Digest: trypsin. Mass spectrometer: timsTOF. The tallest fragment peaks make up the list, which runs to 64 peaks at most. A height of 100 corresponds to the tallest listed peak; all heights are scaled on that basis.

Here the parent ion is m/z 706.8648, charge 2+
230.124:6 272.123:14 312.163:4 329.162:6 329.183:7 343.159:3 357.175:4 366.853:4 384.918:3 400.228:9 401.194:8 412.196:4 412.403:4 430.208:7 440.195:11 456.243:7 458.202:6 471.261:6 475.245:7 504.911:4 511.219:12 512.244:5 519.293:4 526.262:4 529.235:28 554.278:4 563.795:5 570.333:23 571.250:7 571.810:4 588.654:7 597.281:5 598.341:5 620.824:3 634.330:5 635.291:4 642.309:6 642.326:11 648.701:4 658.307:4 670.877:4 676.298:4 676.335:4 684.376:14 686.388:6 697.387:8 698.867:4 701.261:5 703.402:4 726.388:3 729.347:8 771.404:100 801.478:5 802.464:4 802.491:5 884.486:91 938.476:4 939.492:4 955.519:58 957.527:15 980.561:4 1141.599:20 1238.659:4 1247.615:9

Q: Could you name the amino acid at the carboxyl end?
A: Arginine [R].

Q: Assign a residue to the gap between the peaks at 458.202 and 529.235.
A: The residue matching the gap of 71.033 is alanine (A), residue mass 71.037.

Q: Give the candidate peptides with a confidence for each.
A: {"EAAWALSNVAAGPR": 0.99}

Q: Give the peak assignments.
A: {"y8": 771.404, "y9": 884.486, "y10": 955.519, "b5": 529.235, "y6": 570.333, "y11": 1141.599, "y7": 684.376, "b3": 272.123, "b5-H2O": 511.219, "b6": 642.326, "b4-H2O": 440.195, "y4": 400.228, "b7": 729.347, "a4": 430.208, "y5": 471.261, "b4": 458.202, "y3-NH3": 312.163}